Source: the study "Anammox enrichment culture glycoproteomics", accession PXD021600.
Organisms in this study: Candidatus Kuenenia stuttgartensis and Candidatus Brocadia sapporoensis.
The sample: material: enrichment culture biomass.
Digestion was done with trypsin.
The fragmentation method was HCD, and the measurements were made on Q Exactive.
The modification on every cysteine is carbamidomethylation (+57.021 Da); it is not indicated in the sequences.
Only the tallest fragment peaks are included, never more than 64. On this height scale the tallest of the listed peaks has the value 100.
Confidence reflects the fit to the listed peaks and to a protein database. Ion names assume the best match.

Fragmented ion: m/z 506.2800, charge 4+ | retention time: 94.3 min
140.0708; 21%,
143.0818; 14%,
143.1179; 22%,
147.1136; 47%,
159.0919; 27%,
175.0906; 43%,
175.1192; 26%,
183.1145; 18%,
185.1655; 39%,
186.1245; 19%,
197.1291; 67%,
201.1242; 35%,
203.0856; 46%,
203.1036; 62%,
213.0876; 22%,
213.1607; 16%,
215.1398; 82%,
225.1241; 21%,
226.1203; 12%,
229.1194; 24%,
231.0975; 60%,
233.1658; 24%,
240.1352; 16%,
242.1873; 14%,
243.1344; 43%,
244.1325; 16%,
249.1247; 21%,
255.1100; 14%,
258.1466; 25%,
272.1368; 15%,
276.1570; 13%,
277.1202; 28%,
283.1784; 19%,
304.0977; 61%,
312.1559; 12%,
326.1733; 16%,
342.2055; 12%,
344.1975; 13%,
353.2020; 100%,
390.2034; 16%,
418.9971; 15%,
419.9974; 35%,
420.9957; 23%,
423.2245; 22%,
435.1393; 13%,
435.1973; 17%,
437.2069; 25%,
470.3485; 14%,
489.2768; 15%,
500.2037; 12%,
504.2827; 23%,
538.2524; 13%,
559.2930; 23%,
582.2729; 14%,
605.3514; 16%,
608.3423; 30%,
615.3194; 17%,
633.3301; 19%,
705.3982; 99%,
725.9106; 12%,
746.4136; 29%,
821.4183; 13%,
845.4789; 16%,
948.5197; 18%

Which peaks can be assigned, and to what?
- y1 +K, 147.1136
- y2 +E, 276.1570
- y3 +F, 423.2245
- y5 +GK, 608.3423
- y6 +P, 705.3982
- y6(2+), 353.2020
- y8 +KD, 948.5197
- y12(2+), 725.9106
- b2 +EL, 243.1344
- y2-18, 258.1466
- y6-18(2+), 344.1975
- b2-18, 225.1241
- b3-18, 326.1733
- a2, 215.1398
- internal PGK, 283.1784
- internal EVI, 342.2055
- internal IEF, 390.2034
- internal VIEF, 489.2768
- internal FLKD, 504.2827
- internal PGKFE, 559.2930

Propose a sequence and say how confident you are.
ELTEVIEFLKDPGKFEK (99%)

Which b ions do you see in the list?
b2.

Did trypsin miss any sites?
Missed after K10 and K14; count 2.